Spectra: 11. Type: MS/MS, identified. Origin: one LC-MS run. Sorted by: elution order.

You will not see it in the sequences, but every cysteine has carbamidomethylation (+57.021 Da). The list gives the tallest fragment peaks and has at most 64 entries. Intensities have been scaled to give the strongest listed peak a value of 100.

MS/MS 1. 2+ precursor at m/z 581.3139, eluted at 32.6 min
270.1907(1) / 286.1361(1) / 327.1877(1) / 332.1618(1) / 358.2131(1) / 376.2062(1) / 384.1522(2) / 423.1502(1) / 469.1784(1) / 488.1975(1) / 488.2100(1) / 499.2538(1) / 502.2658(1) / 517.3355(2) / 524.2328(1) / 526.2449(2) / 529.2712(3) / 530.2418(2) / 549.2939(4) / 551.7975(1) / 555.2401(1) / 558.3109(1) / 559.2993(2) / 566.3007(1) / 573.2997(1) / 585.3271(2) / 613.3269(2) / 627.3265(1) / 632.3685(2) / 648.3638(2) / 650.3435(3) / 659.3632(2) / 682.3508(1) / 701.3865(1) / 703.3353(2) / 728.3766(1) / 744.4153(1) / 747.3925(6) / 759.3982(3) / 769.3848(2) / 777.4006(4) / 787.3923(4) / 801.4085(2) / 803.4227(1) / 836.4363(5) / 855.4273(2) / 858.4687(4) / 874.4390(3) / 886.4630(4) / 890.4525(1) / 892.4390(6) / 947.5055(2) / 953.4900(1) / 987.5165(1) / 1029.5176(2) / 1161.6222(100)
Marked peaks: 1161.6222 (precursor) | 892.4390 (y8) | 886.4630 (b8) | 787.3923 (b7) | 777.4006 (y7) | 858.4687 (a8) | 549.2939 (y5) | 759.3982 (y7-H2O) | 874.4390 (y8-H2O) | 613.3269 (b5) | 648.3638 (y6) | 769.3848 (b7-H2O) | 270.1907 (b2) | 987.5165 (b9) | 682.3508 (b6-H2O) | 358.2131 (y3-NH3)
Interpretation: LRDEVSSVTR
Probability correct: 0.99
Other contenders: n/a
Bond coverage: 7 of 9; Neutral mass: 1160.613 Da

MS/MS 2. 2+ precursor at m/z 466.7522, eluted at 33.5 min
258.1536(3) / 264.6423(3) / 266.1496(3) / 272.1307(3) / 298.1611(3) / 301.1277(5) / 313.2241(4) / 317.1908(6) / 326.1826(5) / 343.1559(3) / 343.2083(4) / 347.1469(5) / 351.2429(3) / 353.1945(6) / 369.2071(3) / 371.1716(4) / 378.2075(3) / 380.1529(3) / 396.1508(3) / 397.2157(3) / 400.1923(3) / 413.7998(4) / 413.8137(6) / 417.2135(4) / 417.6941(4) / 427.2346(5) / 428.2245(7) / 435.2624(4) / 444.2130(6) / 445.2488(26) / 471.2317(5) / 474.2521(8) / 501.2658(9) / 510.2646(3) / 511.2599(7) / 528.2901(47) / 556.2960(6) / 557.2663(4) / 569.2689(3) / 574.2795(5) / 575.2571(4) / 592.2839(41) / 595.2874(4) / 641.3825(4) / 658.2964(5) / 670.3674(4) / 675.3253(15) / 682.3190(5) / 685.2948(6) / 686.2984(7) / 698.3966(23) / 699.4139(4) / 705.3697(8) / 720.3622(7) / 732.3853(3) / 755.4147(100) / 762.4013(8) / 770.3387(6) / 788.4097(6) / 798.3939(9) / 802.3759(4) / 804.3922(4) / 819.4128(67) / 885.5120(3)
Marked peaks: 755.4147 (y8-CH4SO) | 819.4128 (y8) | 528.2901 (y5-CH4SO) | 592.2839 (y5) | 445.2488 (y4) | 698.3966 (y7-CH4SO) | 762.4013 (y7) | 705.3697 (y6) | 428.2245 (y4-NH3) | 317.1908 (y3) | 353.1945 (y6^2) | 802.3759 (y8-NH3) | 575.2571 (y5-NH3)
Interpretation: IGGIM(+15.99)QAAR
Probability correct: 0.99
Other contenders: n/a
Bond coverage: 6 of 8; Neutral mass: 931.490 Da

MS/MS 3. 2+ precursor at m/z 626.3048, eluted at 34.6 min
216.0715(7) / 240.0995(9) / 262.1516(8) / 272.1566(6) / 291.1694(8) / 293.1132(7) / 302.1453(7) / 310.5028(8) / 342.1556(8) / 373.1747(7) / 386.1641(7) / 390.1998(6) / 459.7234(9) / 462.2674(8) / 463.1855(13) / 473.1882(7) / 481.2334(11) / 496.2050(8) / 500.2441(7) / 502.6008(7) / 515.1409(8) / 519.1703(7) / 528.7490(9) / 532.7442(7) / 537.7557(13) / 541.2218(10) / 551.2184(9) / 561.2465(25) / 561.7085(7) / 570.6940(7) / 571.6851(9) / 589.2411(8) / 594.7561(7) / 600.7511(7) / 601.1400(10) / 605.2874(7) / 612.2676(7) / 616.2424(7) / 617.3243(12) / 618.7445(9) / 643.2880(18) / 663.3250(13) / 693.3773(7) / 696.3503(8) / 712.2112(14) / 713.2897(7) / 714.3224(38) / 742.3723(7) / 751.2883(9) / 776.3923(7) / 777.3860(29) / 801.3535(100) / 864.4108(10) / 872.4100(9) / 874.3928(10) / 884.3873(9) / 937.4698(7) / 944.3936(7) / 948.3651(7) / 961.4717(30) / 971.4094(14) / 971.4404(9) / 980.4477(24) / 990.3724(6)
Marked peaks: 561.2465 (y11-NH3^2) | 980.4477 (y9) | 462.2674 (y4) | 262.1516 (y2) | 776.3923 (y7)
Interpretation: IGTGM(+15.99)GEQSLSR
Probability correct: 0.90
Other contenders: n/a
Bond coverage: 4 of 11; Neutral mass: 1250.595 Da

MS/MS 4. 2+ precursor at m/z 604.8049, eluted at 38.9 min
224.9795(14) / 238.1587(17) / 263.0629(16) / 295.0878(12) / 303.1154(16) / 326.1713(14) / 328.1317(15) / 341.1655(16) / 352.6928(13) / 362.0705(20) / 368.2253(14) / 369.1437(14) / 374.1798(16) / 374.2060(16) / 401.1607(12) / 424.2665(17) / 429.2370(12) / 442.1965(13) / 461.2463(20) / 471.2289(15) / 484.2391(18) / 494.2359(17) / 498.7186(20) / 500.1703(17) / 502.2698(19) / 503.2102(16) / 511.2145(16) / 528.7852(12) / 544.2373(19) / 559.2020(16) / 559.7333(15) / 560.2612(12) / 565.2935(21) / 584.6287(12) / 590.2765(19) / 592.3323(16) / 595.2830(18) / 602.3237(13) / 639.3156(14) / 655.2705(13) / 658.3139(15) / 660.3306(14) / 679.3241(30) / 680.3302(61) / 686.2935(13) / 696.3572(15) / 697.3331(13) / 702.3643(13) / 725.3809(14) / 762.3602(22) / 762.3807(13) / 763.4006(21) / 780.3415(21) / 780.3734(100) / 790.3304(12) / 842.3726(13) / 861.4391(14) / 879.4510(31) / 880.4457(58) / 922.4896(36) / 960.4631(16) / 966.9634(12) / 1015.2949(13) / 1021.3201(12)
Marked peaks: 780.3734 (y8) | 879.4510 (y9) | 679.3241 (y7) | 762.3602 (y8-H2O) | 590.2765 (y6-H2O) | 374.2060 (y4-H2O) | 861.4391 (y9-H2O) | 429.2370 (b4)
Interpretation: DTIVTAESASSK
Probability correct: 0.90
Other contenders: n/a
Bond coverage: 3 of 11; Neutral mass: 1207.595 Da

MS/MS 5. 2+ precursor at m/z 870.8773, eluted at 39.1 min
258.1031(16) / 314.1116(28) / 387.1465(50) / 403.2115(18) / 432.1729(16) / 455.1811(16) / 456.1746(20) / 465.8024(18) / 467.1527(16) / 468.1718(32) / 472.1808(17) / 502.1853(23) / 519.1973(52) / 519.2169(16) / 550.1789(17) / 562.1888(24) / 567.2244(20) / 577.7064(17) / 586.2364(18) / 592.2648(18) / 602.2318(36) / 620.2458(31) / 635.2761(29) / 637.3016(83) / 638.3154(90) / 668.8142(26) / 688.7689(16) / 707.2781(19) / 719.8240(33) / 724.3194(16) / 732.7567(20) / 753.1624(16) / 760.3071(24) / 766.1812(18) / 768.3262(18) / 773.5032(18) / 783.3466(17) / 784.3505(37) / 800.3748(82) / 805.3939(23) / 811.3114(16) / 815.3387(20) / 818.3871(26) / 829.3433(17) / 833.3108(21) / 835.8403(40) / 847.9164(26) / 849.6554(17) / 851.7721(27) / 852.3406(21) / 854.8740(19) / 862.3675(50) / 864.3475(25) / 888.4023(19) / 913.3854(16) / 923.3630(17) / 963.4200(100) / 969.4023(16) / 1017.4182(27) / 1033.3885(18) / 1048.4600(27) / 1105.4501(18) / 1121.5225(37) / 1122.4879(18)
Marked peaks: 963.4200 (y7) | 637.3016 (y5) | 800.3748 (y6) | 519.1973 (b5) | 387.1465 (b4-H2O) | 862.3675 (precursor-NH3^2) | 1121.5225 (y9) | 602.2318 (b6-H2O) | 620.2458 (b6) | 760.3071 (b8-H2O) | 502.1853 (b5-NH3) | 768.3262 (y13-NH3^2) | 403.2115 (y3) | 923.3630 (b9-H2O) | 783.3466 (y6-NH3) | 432.1729 (int(TSEN)) | 258.1031 (b3-H2O) | 724.3194 (y12-H2O^2)
Interpretation: STSENTGTYYYANNR
Probability correct: 0.90
Other contenders: n/a
Bond coverage: 6 of 14; Neutral mass: 1739.740 Da

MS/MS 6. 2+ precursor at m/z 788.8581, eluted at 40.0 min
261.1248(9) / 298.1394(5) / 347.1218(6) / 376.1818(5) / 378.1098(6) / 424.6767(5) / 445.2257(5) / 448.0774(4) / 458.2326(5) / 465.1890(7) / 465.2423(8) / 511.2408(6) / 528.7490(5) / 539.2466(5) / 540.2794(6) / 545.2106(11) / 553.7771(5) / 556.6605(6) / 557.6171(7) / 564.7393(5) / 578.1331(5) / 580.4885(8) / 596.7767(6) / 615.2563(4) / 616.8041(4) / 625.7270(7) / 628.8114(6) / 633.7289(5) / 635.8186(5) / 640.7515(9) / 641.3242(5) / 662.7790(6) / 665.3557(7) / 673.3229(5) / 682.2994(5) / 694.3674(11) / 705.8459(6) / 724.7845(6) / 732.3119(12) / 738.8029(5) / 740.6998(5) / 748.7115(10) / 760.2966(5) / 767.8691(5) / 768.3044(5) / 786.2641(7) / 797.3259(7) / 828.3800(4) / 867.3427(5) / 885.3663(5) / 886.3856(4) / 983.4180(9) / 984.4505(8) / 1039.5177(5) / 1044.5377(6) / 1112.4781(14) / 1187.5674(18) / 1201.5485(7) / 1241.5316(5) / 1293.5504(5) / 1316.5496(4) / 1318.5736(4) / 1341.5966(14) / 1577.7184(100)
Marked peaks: 1112.4781 (y9) | 983.4180 (y8) | 465.2423 (b4) | 1201.5485 (b10) | 797.3259 (y6) | 376.1818 (y3) | 867.3427 (y7-NH3) | 1241.5316 (y10) | 539.2466 (y4)
Interpretation: HVVEEVSEEYNDK
Probability correct: 0.90
Other contenders: n/a
Bond coverage: 6 of 12; Neutral mass: 1575.702 Da

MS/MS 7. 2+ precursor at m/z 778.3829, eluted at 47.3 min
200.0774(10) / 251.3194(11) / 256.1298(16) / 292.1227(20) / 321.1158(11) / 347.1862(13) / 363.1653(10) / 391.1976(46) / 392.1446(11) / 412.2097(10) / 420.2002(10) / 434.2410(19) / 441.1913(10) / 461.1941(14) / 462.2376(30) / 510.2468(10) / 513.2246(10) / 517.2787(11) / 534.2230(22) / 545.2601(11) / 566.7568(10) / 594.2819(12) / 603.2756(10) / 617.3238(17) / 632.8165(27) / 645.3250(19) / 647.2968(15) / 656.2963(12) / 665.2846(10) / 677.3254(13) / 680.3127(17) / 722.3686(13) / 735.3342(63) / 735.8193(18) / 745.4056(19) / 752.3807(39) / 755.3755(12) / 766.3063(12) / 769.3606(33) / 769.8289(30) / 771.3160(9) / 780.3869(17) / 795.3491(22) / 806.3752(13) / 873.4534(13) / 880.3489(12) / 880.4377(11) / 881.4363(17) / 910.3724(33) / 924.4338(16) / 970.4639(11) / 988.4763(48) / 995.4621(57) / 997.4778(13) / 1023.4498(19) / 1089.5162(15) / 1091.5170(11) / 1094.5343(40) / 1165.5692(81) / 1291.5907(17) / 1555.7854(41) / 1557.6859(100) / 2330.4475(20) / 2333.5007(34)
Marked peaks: 1165.5692 (y11) | 995.4621 (y9) | 391.1976 (b4) | 1094.5343 (y10) | 752.3807 (y7) | 462.2376 (b5) | 632.8165 (y12^2) | 434.2410 (a5) | 1291.5907 (b13-NH3) | 880.4377 (y8)
Interpretation: SGFVAVDQSTTQSTK
Probability correct: 0.90
Other contenders: n/a
Bond coverage: 6 of 14; Neutral mass: 1554.751 Da
Probable co-eluting peptide: SPAYDLDDSTETSR, 2+, precursor 778.84. Ions: 256.1298 (b3) | 534.2230 (b5) | 795.3491 (y7) | 910.3724 (y8)

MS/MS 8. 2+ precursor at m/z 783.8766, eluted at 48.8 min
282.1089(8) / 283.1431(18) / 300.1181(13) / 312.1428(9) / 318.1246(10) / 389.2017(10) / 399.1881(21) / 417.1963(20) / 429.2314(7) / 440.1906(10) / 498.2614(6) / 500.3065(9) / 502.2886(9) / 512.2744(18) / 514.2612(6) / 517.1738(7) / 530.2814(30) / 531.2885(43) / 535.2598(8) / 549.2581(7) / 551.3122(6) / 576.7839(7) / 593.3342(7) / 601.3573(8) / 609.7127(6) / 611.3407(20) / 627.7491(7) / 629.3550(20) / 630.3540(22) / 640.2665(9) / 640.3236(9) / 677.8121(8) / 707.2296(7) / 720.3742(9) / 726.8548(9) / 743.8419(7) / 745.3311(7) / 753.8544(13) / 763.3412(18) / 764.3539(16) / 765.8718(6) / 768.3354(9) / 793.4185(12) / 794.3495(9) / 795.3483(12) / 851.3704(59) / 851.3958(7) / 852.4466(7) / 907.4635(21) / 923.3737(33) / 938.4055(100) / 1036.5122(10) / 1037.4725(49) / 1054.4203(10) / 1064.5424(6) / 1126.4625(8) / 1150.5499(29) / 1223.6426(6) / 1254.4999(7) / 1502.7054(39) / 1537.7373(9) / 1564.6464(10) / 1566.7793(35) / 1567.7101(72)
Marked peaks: 938.4055 (y9) | 851.3704 (y8) | 1037.4725 (y10) | 530.2814 (b5) | 1150.5499 (y11) | 399.1881 (b4-H2O) | 417.1963 (b4) | 629.3550 (b6) | 611.3407 (b6-H2O) | 512.2744 (b5-H2O) | 300.1181 (b3-H2O) | 318.1246 (b3) | 389.2017 (a4) | 794.3495 (y7) | 502.2886 (a5) | 601.3573 (a6) | 535.2598 (y4)
Interpretation: ESTVLVSGGSDCTVR
Probability correct: 0.99
Other contenders: n/a
Bond coverage: 7 of 14; Neutral mass: 1565.739 Da

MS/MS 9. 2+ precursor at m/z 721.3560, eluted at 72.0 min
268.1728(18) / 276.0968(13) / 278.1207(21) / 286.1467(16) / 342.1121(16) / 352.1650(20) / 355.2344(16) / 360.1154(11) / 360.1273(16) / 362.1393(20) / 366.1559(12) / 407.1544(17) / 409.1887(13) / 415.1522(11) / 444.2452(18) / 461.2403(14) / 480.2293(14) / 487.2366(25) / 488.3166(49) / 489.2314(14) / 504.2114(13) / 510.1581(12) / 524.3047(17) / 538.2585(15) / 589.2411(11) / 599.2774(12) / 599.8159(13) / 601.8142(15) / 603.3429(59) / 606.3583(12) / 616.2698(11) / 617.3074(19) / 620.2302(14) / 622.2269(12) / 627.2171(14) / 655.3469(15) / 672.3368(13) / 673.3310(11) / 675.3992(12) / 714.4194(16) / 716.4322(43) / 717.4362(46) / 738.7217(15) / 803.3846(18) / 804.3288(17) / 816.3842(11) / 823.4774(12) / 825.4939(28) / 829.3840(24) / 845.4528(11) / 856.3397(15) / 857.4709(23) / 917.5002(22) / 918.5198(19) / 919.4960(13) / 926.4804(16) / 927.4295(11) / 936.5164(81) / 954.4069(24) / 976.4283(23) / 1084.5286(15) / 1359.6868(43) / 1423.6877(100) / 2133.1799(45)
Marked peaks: 936.5164 (y8) | 603.3429 (y5) | 488.3166 (y4) | 716.4322 (y6) | 918.5198 (y8-H2O) | 360.1273 (b3-NH3) | 276.0968 (b2) | 919.4960 (y8-NH3)
Interpretation: QM(+15.99)TEGYIDLLSR
Probability correct: 0.90
Other contenders: n/a
Bond coverage: 5 of 11; Neutral mass: 1440.697 Da

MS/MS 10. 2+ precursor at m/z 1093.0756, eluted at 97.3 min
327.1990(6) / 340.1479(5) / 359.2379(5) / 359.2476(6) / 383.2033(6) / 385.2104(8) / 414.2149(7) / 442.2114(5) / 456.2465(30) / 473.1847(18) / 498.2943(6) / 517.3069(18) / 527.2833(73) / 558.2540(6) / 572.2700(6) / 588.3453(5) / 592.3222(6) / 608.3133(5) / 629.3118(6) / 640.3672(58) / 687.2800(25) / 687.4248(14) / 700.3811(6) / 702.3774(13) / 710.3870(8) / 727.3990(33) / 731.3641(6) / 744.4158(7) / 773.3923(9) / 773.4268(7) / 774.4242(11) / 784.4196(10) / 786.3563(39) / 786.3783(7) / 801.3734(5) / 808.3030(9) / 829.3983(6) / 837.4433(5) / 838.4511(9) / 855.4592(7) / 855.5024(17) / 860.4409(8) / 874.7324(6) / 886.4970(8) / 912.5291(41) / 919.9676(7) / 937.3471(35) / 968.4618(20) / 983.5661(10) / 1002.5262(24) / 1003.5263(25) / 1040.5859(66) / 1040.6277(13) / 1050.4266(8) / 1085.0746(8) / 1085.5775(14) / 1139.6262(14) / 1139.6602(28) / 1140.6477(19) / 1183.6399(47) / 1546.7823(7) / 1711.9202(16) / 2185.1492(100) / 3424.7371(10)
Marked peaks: 2185.1492 (precursor) | 527.2833 (b6) | 640.3672 (b7) | 1183.6399 (y12) | 727.3990 (b8) | 456.2465 (b5) | 1003.5263 (b10 M+1) | 1002.5262 (b10) | 1711.9202 (y17-H2O) | 702.3774 (y7) | 773.3923 (y15^2) | 886.4970 (y9) | 385.2104 (int(AAEI)) | 855.4592 (b9) | 592.3222 (y12^2) | 837.4433 (b9-H2O)
Interpretation: AAAEIALSQFPEALADANAALK
Probability correct: 0.90
Other contenders: n/a
Bond coverage: 8 of 21; Neutral mass: 2184.137 Da

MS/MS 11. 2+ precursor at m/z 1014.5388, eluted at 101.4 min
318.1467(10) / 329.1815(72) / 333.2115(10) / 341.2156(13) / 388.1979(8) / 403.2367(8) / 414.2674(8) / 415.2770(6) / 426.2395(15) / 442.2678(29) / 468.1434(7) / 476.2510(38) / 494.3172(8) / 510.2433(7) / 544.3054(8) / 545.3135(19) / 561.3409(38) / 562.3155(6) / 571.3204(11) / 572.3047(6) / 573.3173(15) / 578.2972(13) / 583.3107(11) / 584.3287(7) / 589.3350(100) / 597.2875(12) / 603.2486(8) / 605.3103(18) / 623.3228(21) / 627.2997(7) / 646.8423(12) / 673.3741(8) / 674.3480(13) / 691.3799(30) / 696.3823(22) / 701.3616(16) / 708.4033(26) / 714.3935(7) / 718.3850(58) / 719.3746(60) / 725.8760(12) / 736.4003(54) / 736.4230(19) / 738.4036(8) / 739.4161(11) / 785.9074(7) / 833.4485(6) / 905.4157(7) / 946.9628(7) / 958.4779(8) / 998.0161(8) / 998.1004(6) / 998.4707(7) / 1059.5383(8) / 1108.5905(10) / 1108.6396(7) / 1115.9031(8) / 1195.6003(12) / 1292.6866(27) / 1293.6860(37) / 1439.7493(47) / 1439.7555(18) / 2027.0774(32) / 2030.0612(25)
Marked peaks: 589.3350 (b5) | 329.1815 (b3) | 719.3746 (b6-NH3) | 718.3850 (b6-H2O) | 736.4003 (b6) | 1439.7493 (y13) | 561.3409 (a5) | 1293.6860 (y12 M+1) | 442.2678 (b4) | 1292.6866 (y12) | 696.3823 (y6) | 646.8423 (y12^2) | 1195.6003 (y11) | 597.2875 (int(PSPSID)) | 571.3204 (b5-H2O) | 583.3107 (y5) | 333.2115 (y3) | 1108.5905 (y10) | 833.4485 (b7) | 572.3047 (b5-NH3)
Interpretation: TNILFFPSPSIDLSYVSK
Probability correct: 0.99
Other contenders: n/a
Bond coverage: 9 of 17; Neutral mass: 2027.063 Da

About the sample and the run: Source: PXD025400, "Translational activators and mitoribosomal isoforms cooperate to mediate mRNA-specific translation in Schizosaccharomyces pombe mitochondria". Sample organism: Schizosaccharomyces pombe 927. Anti-cMyc immunoprecipitation from mitochondria (Mg2+), short SDS-PAGE migration, Coomassie staining, in-gel trypsin digestion; nanoElute C18 Aurora column 100 min gradient, timsTOF Pro PASEF DDA, m/z 100-1700. The proteins underwent trypsin digestion. The mass spectrometer was timsTOF Pro.